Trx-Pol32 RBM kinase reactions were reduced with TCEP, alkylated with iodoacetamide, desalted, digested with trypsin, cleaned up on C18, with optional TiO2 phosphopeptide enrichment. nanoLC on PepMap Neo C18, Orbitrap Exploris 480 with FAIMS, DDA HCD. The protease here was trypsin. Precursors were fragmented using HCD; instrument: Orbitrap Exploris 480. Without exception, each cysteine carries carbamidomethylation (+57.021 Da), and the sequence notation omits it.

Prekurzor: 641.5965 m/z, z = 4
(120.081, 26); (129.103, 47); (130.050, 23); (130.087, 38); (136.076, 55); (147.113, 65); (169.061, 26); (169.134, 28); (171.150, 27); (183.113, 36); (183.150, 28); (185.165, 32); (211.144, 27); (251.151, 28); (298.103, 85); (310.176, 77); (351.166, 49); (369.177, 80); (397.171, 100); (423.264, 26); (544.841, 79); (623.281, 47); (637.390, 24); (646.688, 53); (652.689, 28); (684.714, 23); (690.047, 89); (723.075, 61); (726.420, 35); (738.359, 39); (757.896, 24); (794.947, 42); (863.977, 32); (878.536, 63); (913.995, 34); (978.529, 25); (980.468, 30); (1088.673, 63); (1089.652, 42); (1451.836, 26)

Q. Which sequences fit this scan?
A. (pyro)-QGEVVLQTHHPEHPLLQTLLYK
Assignment confidence: 0.99
Alternatives: none

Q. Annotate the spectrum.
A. 397.171: b4, 690.047: y17+++, 298.103: b3, 369.177: a4, 544.841: y9++, 310.176: y2, 147.113: y1, 878.536: y7, 1088.673: y9, 723.075: y18+++, 136.076: imm Y, 129.103: y1-H2O, 794.947: y13++, 738.359: b13++, 130.087: y1-NH3, 726.420: y12++, 913.995: y15++, 183.150: internal PL-CO, 211.144: internal PL, 169.061: b2, 1451.836: y12, 423.264: y3, 637.390: y5

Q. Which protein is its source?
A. Replication restart protein PriA (priA, P17888, Escherichia coli), residues 591 to 612.

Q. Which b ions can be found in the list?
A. b2, b3, b4 and b13.